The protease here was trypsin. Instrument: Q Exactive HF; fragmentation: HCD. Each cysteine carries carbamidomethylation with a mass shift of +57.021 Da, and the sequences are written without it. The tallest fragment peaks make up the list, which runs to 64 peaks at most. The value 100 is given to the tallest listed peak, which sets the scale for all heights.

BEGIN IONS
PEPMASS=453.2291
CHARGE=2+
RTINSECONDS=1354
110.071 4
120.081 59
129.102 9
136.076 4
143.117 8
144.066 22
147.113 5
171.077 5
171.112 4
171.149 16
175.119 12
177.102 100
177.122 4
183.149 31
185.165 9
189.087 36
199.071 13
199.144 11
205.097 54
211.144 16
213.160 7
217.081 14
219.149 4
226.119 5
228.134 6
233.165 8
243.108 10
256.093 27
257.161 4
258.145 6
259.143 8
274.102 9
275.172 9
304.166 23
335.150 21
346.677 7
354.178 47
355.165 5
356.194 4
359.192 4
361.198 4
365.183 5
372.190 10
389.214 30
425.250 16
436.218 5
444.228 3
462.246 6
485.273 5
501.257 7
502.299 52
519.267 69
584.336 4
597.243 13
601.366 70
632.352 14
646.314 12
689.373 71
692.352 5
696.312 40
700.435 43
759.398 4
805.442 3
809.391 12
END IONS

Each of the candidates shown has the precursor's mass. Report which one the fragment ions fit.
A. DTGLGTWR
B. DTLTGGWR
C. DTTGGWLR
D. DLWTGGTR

Answer: A
b and y ions matched to peaks: 8 for A, 4 for B, 3 for C and 1 for D.

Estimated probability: 0.99
Matched peaks: 175.12 (y(1)), 189.09 (a(2)), 199.07 (b(2)-18), 217.08 (b(2)), 228.13 (internal-GLG), 256.09 (b(3)-18), 274.10 (b(3)), 361.20 (y(2)), 462.25 (y(3)), 501.26 (y(4)-18), 519.27 (y(4)), 632.35 (y(5)), 689.37 (y(6))
Further peaks fit a co-eluting peptide: GFVVINQK [z=2] - 147.11 (y(1)), 205.10 (b(2)), 275.17 (y(2)), 304.17 (b(3)), 389.21 (y(3)), 502.30 (y(4)), 601.37 (y(5)), 700.44 (y(6))